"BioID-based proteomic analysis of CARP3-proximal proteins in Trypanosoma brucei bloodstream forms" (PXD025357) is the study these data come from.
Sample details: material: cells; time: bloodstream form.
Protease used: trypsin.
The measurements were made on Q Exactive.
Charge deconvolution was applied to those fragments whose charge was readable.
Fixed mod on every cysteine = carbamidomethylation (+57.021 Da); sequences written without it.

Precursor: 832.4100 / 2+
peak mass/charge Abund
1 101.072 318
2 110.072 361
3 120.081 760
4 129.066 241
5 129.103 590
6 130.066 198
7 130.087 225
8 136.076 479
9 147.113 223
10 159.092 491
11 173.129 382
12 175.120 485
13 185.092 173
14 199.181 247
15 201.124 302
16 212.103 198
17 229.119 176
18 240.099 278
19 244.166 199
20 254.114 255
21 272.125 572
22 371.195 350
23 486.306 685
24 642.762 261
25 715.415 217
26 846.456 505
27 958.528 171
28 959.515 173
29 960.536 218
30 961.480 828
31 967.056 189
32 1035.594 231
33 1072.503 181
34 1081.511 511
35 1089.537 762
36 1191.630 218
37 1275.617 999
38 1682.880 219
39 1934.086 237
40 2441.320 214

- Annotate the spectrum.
  101.072 [imm Q], 159.092 [imm W], 175.120 [y1], 185.092 [b2-H2O], 272.125 [b3-H2O], 371.195 [b4-H2O], 486.306 [y4], 715.415 [y6], 846.456 [y7], 961.480 [y8], 1072.503 [y9-NH3], 1089.537 [y9], 1275.617 [y10]

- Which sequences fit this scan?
  #1 TTSVWQDMTQPLTR [firm, 99%]

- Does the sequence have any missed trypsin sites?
  No, none.

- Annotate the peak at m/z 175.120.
  Identity of m/z 175.120: y1 - the last residue (R), charge 1+.

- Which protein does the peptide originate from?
  Uncharacterized protein (Tb06.4M18.340, Q584U7), residues 262 to 275.